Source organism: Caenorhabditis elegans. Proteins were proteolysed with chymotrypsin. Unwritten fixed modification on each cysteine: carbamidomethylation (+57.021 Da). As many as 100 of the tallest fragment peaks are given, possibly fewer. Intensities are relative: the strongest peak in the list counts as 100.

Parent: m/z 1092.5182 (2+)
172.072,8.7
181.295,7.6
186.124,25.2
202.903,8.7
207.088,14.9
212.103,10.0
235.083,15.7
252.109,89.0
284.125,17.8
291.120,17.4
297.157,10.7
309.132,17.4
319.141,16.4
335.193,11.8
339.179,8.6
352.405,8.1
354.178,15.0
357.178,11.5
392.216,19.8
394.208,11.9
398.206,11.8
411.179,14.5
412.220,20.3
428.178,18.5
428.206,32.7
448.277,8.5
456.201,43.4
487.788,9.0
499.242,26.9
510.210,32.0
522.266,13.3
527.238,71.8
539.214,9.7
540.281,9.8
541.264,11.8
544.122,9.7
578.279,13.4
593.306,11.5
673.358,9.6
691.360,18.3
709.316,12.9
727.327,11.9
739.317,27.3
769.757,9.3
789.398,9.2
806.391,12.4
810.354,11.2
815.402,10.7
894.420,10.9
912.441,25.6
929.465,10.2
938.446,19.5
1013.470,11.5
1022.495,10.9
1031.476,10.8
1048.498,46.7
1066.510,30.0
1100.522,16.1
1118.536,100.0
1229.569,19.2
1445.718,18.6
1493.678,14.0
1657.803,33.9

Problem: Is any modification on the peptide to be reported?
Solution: None to report.

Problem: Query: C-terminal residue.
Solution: Serine [S].

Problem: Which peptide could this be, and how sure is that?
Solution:
1. HNGFAPDAKQPNTDLGEGKTS | 0.99

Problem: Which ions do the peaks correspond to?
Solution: {"172.07": "internal-NG", "186.12": "internal-GK", "212.10": "internal-PN", "235.08": "b_2-NH3", "252.11": "b_2", "284.13": "internal-APD", "291.12": "b_3-H2O", "309.13": "b_3", "319.14": "internal-NGF", "335.19": "y_3", "357.18": "internal-LGEG", "392.22": "y_4", "412.22": "internal-PDAK", "428.18": "internal-PNTD", "428.21": "a_4", "456.20": "b_4", "499.24": "a_5", "510.21": "b_5-NH3", "527.24": "b_5", "540.28": "internal-PDAKQ", "541.26": "internal-PNTDL", "578.28": "y_6", "673.36": "y_7-H2O", "691.36": "y_7", "739.32": "b_7", "806.39": "y_8", "810.35": "b_8", "938.45": "b_9", "1031.48": "b_20-NH3²⁺", "1048.50": "b_10-H2O", "1066.51": "b_10", "1100.52": "y_11-H2O", "1118.54": "y_11", "1229.57": "y_12-NH3", "1445.72": "y_14", "1493.68": "b_14", "1657.80": "y_16"}

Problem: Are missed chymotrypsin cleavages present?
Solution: The peptide has 2, after F4 and L15.